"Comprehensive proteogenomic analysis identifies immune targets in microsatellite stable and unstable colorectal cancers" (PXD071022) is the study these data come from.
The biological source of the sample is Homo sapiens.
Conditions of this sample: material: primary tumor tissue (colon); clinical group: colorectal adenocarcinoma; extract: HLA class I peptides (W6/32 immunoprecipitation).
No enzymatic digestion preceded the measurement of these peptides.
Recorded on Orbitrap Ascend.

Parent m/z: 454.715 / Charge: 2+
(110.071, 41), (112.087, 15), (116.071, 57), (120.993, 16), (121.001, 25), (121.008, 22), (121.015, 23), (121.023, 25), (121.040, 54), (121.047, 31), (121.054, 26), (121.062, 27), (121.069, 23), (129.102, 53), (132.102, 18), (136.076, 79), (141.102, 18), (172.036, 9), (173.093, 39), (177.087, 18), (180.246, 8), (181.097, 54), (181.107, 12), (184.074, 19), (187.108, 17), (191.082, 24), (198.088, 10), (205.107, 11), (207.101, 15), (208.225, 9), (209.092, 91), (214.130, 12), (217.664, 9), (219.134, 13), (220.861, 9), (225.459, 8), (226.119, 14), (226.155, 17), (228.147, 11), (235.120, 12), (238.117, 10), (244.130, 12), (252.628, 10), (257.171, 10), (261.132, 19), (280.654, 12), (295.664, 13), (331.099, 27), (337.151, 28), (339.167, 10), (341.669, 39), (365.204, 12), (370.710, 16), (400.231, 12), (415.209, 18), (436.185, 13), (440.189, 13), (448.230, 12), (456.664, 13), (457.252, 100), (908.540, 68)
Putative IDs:
- [Gln->pyro-Glu]-QPQDGRAGP (0.99)
Modifications: cyclisation to pyroglutamate on the N-terminus | Chemical formula: C37H57N13O14 | Calculated mass: 907.4148 Da | From protein: Intraflagellar transport protein 140 homolog (IFT140, Q96RY7) | Species: Homo sapiens | Stretches of unproven order: Q1-P2
Fragment matches: {"112.09": "immonium R-NH3", "116.07": "y1+", "173.09": "y2+", "181.10": "a2+", "191.08": "b2-H2O+", "209.09": "b2+", "226.12": "y3-H2O+", "244.13": "y3+", "337.15": "b3+", "341.67": "y7-H2O++", "400.23": "y4+", "457.25": "y5+"}